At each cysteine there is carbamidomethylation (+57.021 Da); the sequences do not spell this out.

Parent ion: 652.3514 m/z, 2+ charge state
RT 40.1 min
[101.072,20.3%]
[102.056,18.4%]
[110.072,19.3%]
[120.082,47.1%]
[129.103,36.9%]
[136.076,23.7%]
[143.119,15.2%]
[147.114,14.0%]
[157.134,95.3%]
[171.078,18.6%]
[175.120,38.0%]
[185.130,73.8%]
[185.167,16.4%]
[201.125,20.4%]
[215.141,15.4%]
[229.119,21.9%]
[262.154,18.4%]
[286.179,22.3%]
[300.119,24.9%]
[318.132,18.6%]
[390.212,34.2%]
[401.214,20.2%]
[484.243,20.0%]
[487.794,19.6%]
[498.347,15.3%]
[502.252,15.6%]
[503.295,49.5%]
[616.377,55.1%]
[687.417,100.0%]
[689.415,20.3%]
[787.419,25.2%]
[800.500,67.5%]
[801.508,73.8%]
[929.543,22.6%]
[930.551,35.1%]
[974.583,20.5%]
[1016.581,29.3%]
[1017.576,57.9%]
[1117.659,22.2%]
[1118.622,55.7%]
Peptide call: FGQAICLLPER [highly likely]
Modifications: only the fixed ones | Calculated monoisotopic mass: 1302.6754 Da | Mass error: +9.8 ppm | Intensity explained: 13% | Backbone bonds with an ion: 3 of 10 | Protein match: Tetratricopeptide repeat protein 36 (TTC36, A6NLP5) | Precursor neutral mass: 1302.688 Da
Matched peaks:
[101.072,20.3%] imm Q
[102.056,18.4%] imm E
[110.072,19.3%] unknown
[120.082,47.1%] imm F
[129.103,36.9%] unknown
[136.076,23.7%] unknown
[143.119,15.2%] unknown
[147.114,14.0%] unknown
[157.134,95.3%] unknown
[171.078,18.6%] unknown
[175.120,38.0%] y1
[185.130,73.8%] unknown
[185.167,16.4%] unknown
[201.125,20.4%] unknown
[215.141,15.4%] unknown
[229.119,21.9%] unknown
[262.154,18.4%] unknown
[286.179,22.3%] unknown
[300.119,24.9%] unknown
[318.132,18.6%] unknown
[390.212,34.2%] unknown
[401.214,20.2%] y3
[484.243,20.0%] unknown
[487.794,19.6%] unknown
[498.347,15.3%] unknown
[502.252,15.6%] unknown
[503.295,49.5%] unknown
[616.377,55.1%] unknown
[687.417,100.0%] unknown
[689.415,20.3%] unknown
[787.419,25.2%] y6
[800.500,67.5%] unknown
[801.508,73.8%] unknown
[929.543,22.6%] unknown
[930.551,35.1%] unknown
[974.583,20.5%] unknown
[1016.581,29.3%] unknown
[1017.576,57.9%] unknown
[1117.659,22.2%] unknown
[1118.622,55.7%] unknown
Further peaks fit a co-eluting peptide: ALTSEIALLQSR/2 at m/z 651.38, with 185.130 = b2 | 390.212 = y3 | 502.252 = b5 | 503.295 = y4 | 616.377 = y5 | 687.417 = y6 | 800.500 = y7 | 929.543 = y8

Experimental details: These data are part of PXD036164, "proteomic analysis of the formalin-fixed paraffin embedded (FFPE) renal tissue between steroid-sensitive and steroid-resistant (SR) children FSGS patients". The sample comes from Homo sapiens. Experimental condition: material: kidney biopsy, formalin-fixed paraffin-embedded; clinical group: focal segmental glomerulosclerosis (children). The digest was prepared with trypsin. Instrument and fragmentation method: Q Exactive HF, HCD.